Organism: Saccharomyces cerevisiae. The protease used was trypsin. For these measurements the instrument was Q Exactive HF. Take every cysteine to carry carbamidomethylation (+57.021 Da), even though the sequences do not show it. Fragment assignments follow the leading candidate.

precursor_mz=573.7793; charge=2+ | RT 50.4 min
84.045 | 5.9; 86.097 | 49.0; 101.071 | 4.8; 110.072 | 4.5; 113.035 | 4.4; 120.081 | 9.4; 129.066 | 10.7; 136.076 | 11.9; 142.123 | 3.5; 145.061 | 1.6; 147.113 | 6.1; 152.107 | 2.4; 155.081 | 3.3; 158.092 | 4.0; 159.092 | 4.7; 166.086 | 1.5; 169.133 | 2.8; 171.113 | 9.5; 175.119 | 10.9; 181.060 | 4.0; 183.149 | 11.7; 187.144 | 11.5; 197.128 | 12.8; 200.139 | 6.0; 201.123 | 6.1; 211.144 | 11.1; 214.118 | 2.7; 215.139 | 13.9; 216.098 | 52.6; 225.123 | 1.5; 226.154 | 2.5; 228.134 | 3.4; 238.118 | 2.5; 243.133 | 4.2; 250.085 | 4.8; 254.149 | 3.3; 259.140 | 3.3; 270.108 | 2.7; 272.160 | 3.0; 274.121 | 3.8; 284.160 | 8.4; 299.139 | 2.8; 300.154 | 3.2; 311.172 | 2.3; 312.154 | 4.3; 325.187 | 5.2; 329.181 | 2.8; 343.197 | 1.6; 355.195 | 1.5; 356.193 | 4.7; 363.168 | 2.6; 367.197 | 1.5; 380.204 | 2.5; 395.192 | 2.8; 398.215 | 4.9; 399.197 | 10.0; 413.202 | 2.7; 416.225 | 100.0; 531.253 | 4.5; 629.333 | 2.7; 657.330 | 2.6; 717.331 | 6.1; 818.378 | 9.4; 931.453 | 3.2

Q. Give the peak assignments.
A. y4 416.23; b2 216.10; imm L/I 86.10; int IT 215.14; int IT-H2O 197.13; int IT-CO 187.14; y1 175.12; y4-NH3 399.20; y7 818.38; y6 717.33; int NI-CO 200.14; y4-H2O 398.22; imm W 159.09; y5 531.25; b3-NH3 312.15; y1-NH3 158.09; int NI 228.13; b3 329.18; b4-NH3 413.20; b3-H2O 311.17; int SG 145.06

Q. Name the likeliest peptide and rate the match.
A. TNITWDPSGR
How sure: high, 99%

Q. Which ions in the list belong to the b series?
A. b2 and b3.

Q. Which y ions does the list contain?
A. y1, y4, y5, y6 and y7.